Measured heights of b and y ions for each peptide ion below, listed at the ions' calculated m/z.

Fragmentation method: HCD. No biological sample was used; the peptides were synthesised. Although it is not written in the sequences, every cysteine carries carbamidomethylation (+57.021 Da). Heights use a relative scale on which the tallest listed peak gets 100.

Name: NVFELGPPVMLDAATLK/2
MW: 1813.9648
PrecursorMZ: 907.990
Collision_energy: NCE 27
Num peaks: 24
147.113 2 y1
214.119 26 b2
260.197 2 y2
361.187 21 b3
361.245 3 y3
432.282 2 y4
490.230 37 b4
503.319 5 y5
578.326 32 y11(2+)
603.314 11 b5
606.836 3 y12(2+)
618.346 4 y6
660.335 15 b6
663.378 5 y13(2+)
731.430 3 y7
801.434 6 y15(2+)
862.470 7 y8
1058.591 10 y10
1155.644 100 y11
1197.634 1 b11
1212.666 96 y12
1325.750 29 y13
1454.792 12 y14
1601.861 7 y15

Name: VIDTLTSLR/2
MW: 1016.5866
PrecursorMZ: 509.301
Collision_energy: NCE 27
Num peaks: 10
175.119 3 y1
213.160 17 b2
328.187 6 b3
375.235 3 y3
429.234 5 b4
476.283 16 y4
589.367 9 y5
690.414 15 y6
805.441 100 y7
918.525 10 y8

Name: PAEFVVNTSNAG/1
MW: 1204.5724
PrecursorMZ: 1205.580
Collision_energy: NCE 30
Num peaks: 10
169.097 18 b2
298.140 74 b3
348.151 9 y4
445.208 100 b4
544.277 97 b5
563.242 5 y6
643.345 43 b6
757.388 10 b7
858.436 8 b8
1130.548 7 b11

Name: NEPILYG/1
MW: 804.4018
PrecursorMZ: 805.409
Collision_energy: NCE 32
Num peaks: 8
239.103 12 y2
244.093 74 b2
341.146 100 b3
352.187 22 y3
454.230 44 b4
562.324 40 y5
567.314 35 b5
730.377 9 b6

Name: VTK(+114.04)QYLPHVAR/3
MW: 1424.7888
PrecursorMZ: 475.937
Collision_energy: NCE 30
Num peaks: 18
175.119 9 y1
201.123 18 b2
241.645 7 y4(2+)
246.156 8 y2
290.172 30 y5(2+)
345.224 13 y3
346.714 4 y6(2+)
424.237 6 b6(2+)
428.245 6 y7(2+)
482.283 13 y4
492.275 6 y8(2+)
579.336 100 y5
613.344 16 y9(2+)
663.867 14 y10(2+)
692.420 13 y6
734.383 8 b5
855.484 23 y7
983.542 20 y8

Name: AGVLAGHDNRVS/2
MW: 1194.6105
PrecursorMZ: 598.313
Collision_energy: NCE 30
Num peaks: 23
129.066 2 b2
228.134 77 b3
341.218 29 b4
361.219 3 y3
364.178 15 y6(2+)
392.688 21 y7(2+)
412.255 12 b5
428.207 43 y8(2+)
469.277 4 b6
475.262 40 y4
484.749 77 y9(2+)
496.257 36 b10(2+)
534.283 20 y10(2+)
545.791 26 b11(2+)
562.794 17 y11(2+)
590.289 30 y5
606.336 7 b7
721.363 13 b8
727.348 29 y6
784.370 100 y7
855.407 91 y8
968.491 28 y9
1067.559 1 y10

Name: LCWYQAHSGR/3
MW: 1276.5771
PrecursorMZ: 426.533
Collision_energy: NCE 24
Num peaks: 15
175.119 4 y1
228.619 1 y4(2+)
232.140 2 y2
264.138 3 y5(2+)
274.122 27 b2
319.172 15 y3
328.167 8 y6(2+)
409.699 35 y7(2+)
456.231 20 y4
460.201 2 b3
502.738 100 y8(2+)
527.268 27 y5
582.754 81 y9(2+)
655.327 36 y6
818.390 28 y7

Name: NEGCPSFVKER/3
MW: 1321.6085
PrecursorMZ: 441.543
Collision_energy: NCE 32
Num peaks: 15
175.119 13 y1
216.632 1 y3(2+)
244.093 8 b2
266.166 3 y4(2+)
304.162 9 y2
339.700 6 y5(2+)
383.216 16 y6(2+)
431.743 100 y7(2+)
432.257 57 y3
511.758 12 y8(2+)
531.325 26 y4
540.269 5 y9(2+)
678.393 23 y5
765.425 28 y6
862.478 67 y7

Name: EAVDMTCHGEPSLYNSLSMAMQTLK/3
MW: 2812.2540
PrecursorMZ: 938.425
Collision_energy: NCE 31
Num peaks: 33
147.113 14 y1
201.087 39 b2
260.197 10 y2
300.155 6 b3
361.245 24 y3
415.182 12 b4
489.303 18 y4
565.716 3 b10(2+)
614.242 3 b11(2+)
620.344 30 y5
657.758 6 b12(2+)
691.381 36 y6
714.300 3 b13(2+)
795.832 3 b14(2+)
822.421 35 y7
842.426 5 y15(2+)
852.853 2 b15(2+)
896.369 5 b16(2+)
909.453 100 y8
944.360 8 b8
1001.382 11 b9
1022.537 32 y9
1109.569 28 y10
1130.424 58 b10
1134.526 2 y20(2+)
1223.612 29 y11
1257.560 5 y22(2+)
1314.509 7 b12
1386.676 13 y12
1427.593 13 b13
1499.760 2 y13
1590.656 6 b14
1683.844 4 y15

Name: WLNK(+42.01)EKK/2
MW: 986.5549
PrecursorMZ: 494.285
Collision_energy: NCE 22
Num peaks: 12
147.113 26 y1
275.208 36 y2
300.171 31 b2
344.703 4 y5(2+)
401.245 6 y6(2+)
404.250 4 y3
574.356 10 y4
584.319 5 b4
688.399 100 y5
713.362 29 b5
801.483 31 y6
841.457 10 b6

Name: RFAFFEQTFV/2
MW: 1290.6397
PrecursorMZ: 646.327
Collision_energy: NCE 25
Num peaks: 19
118.086 11 y1
265.155 90 y2
304.177 4 b2
335.179 3 b5(2+)
366.202 14 y3
375.214 10 b3
399.700 18 b6(2+)
463.730 19 b7(2+)
494.261 6 y4
514.253 78 b8(2+)
522.282 26 b4
587.788 8 b9(2+)
623.304 3 y5
669.351 35 b5
770.372 3 y6
798.393 39 b6
926.452 51 b7
1027.500 100 b8
1174.568 15 b9

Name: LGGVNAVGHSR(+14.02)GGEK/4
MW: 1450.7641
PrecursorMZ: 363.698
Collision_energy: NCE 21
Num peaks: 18
147.113 6 y1
171.113 9 b2
314.170 3 y9(3+)
324.177 2 y6(2+)
375.863 12 y11(3+)
392.707 6 y7(2+)
403.219 3 b9(2+)
408.886 10 y12(3+)
421.217 90 y8(2+)
427.893 21 y13(3+)
446.901 90 y14(3+)
470.752 50 y9(2+)
506.270 40 y10(2+)
512.283 11 b6
563.292 100 y11(2+)
612.826 6 y12(2+)
647.347 3 y6
841.427 3 y8

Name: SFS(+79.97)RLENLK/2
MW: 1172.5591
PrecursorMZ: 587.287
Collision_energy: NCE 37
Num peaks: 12
147.113 100 y1
235.108 7 b2
260.197 32 y2
374.240 18 y3
386.737 5 y6(2+)
503.282 6 y4
558.207 1 b4
616.366 9 y5
671.291 2 b5
772.468 4 y6
800.334 6 b6
914.377 10 b7

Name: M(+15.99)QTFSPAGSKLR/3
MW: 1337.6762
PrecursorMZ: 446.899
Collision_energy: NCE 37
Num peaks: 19
175.119 24 y1
208.653 1 y3(2+)
252.169 3 y4(2+)
276.101 17 b2
280.679 7 y5(2+)
288.203 14 y2
316.198 8 y6(2+)
364.724 65 y7(2+)
377.149 8 b3
408.240 24 y8(2+)
416.298 13 y3
503.330 18 y4
524.217 3 b4
560.352 100 y5
611.249 6 b5
631.389 83 y6
728.441 63 y7
815.473 30 y8
962.542 4 y9